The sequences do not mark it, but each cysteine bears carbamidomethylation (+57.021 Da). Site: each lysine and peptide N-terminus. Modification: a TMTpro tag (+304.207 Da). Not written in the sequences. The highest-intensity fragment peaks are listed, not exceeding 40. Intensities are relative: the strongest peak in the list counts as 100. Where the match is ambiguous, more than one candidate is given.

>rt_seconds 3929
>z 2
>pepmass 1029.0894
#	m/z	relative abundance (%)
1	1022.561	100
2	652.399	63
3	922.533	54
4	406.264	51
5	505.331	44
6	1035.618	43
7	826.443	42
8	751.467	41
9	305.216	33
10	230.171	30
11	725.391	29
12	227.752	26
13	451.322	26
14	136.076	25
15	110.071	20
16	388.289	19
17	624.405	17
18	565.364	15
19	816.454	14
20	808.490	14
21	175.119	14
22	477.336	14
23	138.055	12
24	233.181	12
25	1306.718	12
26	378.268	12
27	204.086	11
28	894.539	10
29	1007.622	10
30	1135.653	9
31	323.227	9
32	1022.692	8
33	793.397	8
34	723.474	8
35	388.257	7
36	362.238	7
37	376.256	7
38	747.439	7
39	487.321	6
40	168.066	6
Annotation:
- y1 +K, 451.322
- y2 +N, 565.364
- y3 +C, 725.391
- y4 +T, 826.443
- y6 +PV, 1022.561
- y7 +L, 1135.653
- y9 +GN, 1306.718
- b1 +T, 406.264
- b2 +V, 505.331
- b3 +F, 652.399
- b4 +V, 751.467
- b5 +G, 808.490
- b6 +N, 922.533
- b7 +L, 1035.618
- b2-H2O, 487.321
- a1, 378.268
- a2, 477.336
- a3, 624.405
- a4, 723.474
- a6, 894.539
- a7, 1007.622
- tag ion, 305.216
Hits:
1. TVFVGNLPVTCNK, probability 99%
Formula: C80[13C]14H155N19[15N]4O25S
Calculated mass: 2056.1636 Da
Bonds covered: 11 of 12
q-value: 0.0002
Organism: Homo sapiens
Precursor neutral mass: 2056.164 Da

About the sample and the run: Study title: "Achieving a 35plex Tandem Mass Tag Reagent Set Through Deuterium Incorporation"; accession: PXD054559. In terms of species, the sample is from Homo sapiens. Experimental condition: material: cells. Digest: trypsin. Ion dissociation was performed by HCD.